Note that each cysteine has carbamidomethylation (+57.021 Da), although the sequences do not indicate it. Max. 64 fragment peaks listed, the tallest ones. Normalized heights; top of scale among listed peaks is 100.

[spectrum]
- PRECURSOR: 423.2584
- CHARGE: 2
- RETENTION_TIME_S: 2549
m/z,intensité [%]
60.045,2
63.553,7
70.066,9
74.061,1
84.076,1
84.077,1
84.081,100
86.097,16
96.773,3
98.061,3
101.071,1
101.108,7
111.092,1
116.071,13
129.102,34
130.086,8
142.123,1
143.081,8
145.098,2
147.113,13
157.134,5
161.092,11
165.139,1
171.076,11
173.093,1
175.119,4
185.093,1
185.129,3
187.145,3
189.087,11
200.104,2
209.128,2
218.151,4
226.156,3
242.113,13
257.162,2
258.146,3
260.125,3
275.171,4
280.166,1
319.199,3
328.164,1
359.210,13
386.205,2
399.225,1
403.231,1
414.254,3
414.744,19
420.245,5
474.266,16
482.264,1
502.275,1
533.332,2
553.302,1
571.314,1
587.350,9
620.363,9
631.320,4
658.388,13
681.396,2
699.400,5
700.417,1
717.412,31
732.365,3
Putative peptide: KPSITTAK
Confidence: secure
Could also be: nothing close
PTMs: none
Formula: C37H68N10O12
Monoisotopic mass: 844.5018 Da
Precursor mass error: +0.5 ppm
Intensity explained: 62%
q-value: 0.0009
Neutral mass: 844.502 Da
Order not shown by the fragments: none
Annotation:
imm. K-NH3: 84.081
y1-H2O: 129.102
y7: 717.412
prec-NH3 2+: 414.744
imm. L/I: 86.097
y1: 147.113
y7 2+: 359.210
y6: 620.363
imm. P: 70.066
y1-NH3: 130.086
a1: 101.108
b7: 699.400
y4: 420.245
y2: 218.151
b2: 226.156
prec-H2O 2+: 414.254
y3: 319.199
y5: 533.332
imm. S: 60.045
b7-H2O: 681.396
b2-NH3: 209.128
PSIT internal: 399.225
imm. T: 74.061

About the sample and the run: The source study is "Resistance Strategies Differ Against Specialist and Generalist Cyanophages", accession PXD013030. Conditions of this sample: organism: Synechococcus; treatment: cyanophage infection. Enzymatic digestion was performed using trypsin. Peptides were fragmented with HCD and the spectra were recorded on Q Exactive.